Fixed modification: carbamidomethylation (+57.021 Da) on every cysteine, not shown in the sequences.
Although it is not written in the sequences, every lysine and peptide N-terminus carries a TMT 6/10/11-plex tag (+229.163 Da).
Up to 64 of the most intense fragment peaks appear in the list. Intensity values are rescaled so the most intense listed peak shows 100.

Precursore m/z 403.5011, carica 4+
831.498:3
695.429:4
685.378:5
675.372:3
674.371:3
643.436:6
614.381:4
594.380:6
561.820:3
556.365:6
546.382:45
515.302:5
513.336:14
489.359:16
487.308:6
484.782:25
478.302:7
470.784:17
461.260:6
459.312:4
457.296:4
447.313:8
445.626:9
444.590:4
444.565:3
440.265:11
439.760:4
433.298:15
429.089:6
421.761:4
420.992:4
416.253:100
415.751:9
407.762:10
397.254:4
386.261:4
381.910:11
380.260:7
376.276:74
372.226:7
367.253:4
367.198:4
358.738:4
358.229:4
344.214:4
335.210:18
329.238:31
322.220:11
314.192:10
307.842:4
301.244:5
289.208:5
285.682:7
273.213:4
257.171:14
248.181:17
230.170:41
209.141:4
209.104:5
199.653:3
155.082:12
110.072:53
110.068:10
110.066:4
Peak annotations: y1 +K = 376.276 | y2 +I = 489.359 | y3 +G = 546.382 | y4 +P = 643.436 | y4++ = 322.220 | b2++ +KE = 358.738 | b3 +D = 831.498 | b3++ = 416.253 | b4++ +H = 484.782 | b6++ +PG = 561.820 | internal PG = 155.082 | immonium H = 110.072 | whole tag = 230.170
Candidates: {"KEDHPGIK": "very high, 99%"}
Calculated monoisotopic mass: 1609.9760 Da | Matched intensity: 52% | Cleavages seen: 6 of 7 | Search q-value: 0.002 | Species: Rattus norvegicus | Neutral mass: 1609.975 Da | Order taken from the database: K1-E2

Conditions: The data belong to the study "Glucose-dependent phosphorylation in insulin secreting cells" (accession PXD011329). Species of origin: Rattus norvegicus. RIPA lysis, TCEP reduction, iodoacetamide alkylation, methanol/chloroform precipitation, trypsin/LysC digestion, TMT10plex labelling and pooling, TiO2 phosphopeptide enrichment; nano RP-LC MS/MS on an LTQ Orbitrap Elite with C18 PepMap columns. Protease used: trypsin. MS/MS acquired on LTQ Orbitrap Elite.